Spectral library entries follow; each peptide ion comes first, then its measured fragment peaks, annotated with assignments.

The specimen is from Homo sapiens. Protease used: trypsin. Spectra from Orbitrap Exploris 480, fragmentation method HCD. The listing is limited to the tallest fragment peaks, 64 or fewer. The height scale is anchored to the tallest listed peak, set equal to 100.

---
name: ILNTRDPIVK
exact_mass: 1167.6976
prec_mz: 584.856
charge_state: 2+
m_z: [120.081, 129.102, 130.086, 136.076, 137.886, 143.118, 147.113, 149.075, 165.069, 175.119, 199.180, 223.108, 227.174, 228.470, 246.182, 306.141, 354.665, 431.121, 456.321, 546.264, 553.271, 566.776, 611.273, 667.266, 713.394, 715.380, 751.366, 779.365, 780.358, 810.451, 895.536, 923.533, 942.541, 994.604, 1022.598]
h: [22, 97, 52, 48, 9, 28, 63, 10, 12, 29, 52, 19, 19, 100, 42, 15, 25, 11, 42, 13, 19, 11, 24, 10, 71, 11, 28, 31, 28, 19, 21, 46, 24, 21, 24]
label: [null, "y1-H2O", "y1-NH3", null, null, null, "y1", null, null, null, "a2", null, "b2", null, "y2", null, null, null, "y4", null, null, null, null, null, "b6", null, null, null, null, "b7", "a8", "b8", "y8", "a9", "b9"]
Confidence: 99%

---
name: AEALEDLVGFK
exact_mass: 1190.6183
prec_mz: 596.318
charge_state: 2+
m_z: [120.081, 129.102, 130.086, 136.075, 143.118, 147.113, 155.081, 157.133, 171.113, 173.092, 175.119, 180.102, 185.129, 185.164, 187.144, 197.128, 199.108, 199.181, 201.087, 213.160, 215.140, 221.128, 228.454, 228.487, 243.135, 249.124, 272.124, 289.161, 294.181, 330.165, 342.130, 351.202, 358.160, 402.235, 429.192, 436.210, 450.272, 483.249, 514.279, 542.281, 547.771, 563.353, 598.365, 599.371, 605.282, 645.297, 653.811, 678.381, 682.318, 704.334, 709.327, 730.851, 743.855, 748.440, 752.861, 789.410, 801.397, 807.423, 817.393, 828.478, 920.508, 930.481, 976.543, 991.544]
h: [28, 16, 8, 14, 21, 18, 24, 21, 33, 86, 14, 7, 13, 9, 9, 5, 9, 10, 100, 5, 7, 19, 10, 7, 5, 14, 40, 8, 10, 5, 5, 45, 11, 5, 6, 7, 21, 13, 5, 5, 31, 14, 11, 23, 10, 5, 66, 23, 5, 17, 7, 7, 10, 7, 60, 7, 12, 52, 6, 5, 31, 5, 5, 46]
label: ["imm(F)", "y1-H2O", "y1-NH3", null, null, "y1", null, "int AL-CO", null, "a2", null, null, "int AL", "int LV-CO", null, null, null, null, "b2", "int LV", "int LE-CO", null, null, null, "int LE", null, "b3", null, "y2", null, null, "y3", "int LED", null, null, null, "y4", null, null, null, null, "y5", null, null, null, null, null, "y6", null, null, null, null, null, null, null, "y7-H2O", null, "y7", null, null, "y8", null, null, "y9"]
Confidence: 99%